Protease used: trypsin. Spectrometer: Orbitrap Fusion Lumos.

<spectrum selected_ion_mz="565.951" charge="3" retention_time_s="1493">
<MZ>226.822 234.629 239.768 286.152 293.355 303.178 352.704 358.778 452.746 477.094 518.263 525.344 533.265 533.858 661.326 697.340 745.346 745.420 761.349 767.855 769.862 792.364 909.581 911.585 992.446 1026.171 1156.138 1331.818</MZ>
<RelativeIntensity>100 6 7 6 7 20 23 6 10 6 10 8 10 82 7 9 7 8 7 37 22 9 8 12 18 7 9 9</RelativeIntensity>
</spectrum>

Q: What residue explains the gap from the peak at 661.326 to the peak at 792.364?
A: The two peaks differ by 131.038; this matches methionine (M), residue mass 131.040.

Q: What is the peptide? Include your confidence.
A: [TMTpro]-RQDAEMQTEQR 99%

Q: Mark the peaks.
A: 303.18 [y2], 533.27 [y4], 661.33 [y5], 792.36 [y6], 992.45 [y8], 352.70 [b3++], 452.75 [b5++], 518.26 [b6++], 697.34 [b9++], 286.15 [y2-NH3]

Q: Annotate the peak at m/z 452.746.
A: The identity of the m/z 452.746 peak is b5++: the first 5 residues (RQDAE), charge 2+.

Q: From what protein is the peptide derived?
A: Outer membrane protein beta-barrel domain-containing protein (Bd1542, Q6MMT1), residues 105 to 115.

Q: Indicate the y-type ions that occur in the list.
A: y2, y4, y5, y6 and y8.

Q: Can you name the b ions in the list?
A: b3, b5, b6 and b9.